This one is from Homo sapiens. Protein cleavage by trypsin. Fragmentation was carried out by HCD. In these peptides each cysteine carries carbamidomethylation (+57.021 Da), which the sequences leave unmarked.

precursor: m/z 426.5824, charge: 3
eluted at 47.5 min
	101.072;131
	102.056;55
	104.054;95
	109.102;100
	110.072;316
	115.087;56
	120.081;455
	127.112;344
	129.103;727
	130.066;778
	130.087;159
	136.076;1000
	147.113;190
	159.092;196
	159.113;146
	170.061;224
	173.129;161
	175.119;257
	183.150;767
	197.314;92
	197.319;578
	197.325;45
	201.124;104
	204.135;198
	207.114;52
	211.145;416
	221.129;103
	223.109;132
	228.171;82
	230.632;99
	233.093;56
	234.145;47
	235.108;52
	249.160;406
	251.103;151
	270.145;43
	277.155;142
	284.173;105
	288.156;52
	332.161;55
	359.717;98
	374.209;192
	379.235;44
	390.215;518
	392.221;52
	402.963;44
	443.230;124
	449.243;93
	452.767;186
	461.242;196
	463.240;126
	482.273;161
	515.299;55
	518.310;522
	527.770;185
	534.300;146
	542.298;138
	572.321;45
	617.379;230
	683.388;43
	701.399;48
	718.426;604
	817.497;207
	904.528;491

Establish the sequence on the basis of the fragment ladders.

In neutral form, the 3+ precursor at m/z 426.5824 has a mass of 1276.725 Da.

Reading from the C-terminal end, the y series starts at water plus a proton (19.018):
y1 147.113: +128.095 = K
y2 204.135: +57.022 = G
y3 390.215: +186.080 = W
y4 518.310: +128.095 = K
y5 617.379: +99.069 = V
y6 718.426: +101.047 = T
y7 817.497: +99.071 = V
y8 904.528: +87.031 = S
From the final y ion to the whole peptide (MH+): 373.20 = unidentified residues

We read the b series from the N-terminus, starting from a proton (1.007):
b2 211.145: +210.138 = a gap (could be L/I + P, in either order)
b3 374.209: +163.064 = Y
b4 461.242: +87.033 = S

That gives <210.138>YSVTVKWGK; these steps do not settle the rest.

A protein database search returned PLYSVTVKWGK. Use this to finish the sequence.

PL accounts for the 210.138 gap (calc. 210.137).
Calculated mass 1276.718 Da; observed 1276.725 Da.

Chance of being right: 0.99
Peaks accounted for: 129.10 is y_1-H2O, 130.09 is y_1-NH3, 136.08 is imm Y, 147.11 is y_1, 159.09 is imm W, 173.13 is int VT-CO, 183.15 is a_2, 201.12 is int VT, 204.14 is y_2, 211.15 is b_2, 223.11 is int YS-CO, 228.17 is int VK, 233.09 is int YS-H2O, 249.16 is int LY-CO, 251.10 is int YS, 270.15 is int SVT-H2O, 277.16 is int LY, 288.16 is int SVT, 359.72 is y_6 2+, 374.21 is b_3, 390.22 is y_3, 443.23 is b_4-H2O, 452.77 is y_8 2+, 461.24 is b_4, 515.30 is int TVKW, 518.31 is y_4, 534.30 is y_9 2+, 542.30 is b_5-H2O, 617.38 is y_5, 701.40 is y_6-NH3, 718.43 is y_6, 817.50 is y_7, 904.53 is y_8